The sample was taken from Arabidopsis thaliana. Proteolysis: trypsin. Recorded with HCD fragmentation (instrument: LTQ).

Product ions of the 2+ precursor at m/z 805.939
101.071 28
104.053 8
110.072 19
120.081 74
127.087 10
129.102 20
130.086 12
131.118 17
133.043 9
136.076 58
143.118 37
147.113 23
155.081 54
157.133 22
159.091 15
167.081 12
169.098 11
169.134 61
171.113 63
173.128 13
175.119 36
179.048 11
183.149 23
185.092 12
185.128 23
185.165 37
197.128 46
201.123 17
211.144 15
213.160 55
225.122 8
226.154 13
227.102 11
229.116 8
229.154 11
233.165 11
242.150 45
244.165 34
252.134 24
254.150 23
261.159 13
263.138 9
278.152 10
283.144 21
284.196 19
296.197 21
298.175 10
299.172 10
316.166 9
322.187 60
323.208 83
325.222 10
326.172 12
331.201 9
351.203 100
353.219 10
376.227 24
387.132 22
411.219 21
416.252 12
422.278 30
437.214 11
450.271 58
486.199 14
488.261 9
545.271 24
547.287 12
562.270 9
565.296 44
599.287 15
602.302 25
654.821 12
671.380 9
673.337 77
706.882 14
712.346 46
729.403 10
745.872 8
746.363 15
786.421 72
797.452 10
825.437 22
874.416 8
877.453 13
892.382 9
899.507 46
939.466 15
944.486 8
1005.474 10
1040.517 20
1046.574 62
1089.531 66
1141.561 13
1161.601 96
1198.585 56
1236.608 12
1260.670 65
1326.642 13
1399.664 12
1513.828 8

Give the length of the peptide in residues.
The peptide has 15 residues.

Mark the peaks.
y1 = 175.119 | y4 = 488.261 | y5 = 602.302 | y6 = 673.337 | y7 = 786.421 | y8 = 899.507 | y9 = 1046.574 | y10 = 1161.601 | y11 = 1260.670 | b2 = 155.081 | b3 = 252.134 | b4 = 351.203 | b5 = 450.271 | b6 = 565.296 | b6-H2O = 547.287 | a2 = 127.087 | a4 = 323.208 | a5 = 422.278 | internal GPV = 254.150 | internal PVV = 296.197 | internal IAN = 299.172 | internal GPVV = 353.219 | internal PVVDFL = 671.380 | imm(Q) = 101.071 | imm(F) = 120.081

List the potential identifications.
PGPVVDFLIANQNAR (0.99)

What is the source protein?
Protein argonaute 4 (AGO4, Q9ZVD5), residues 290 to 304 (not unique: other genes encoding it, 4).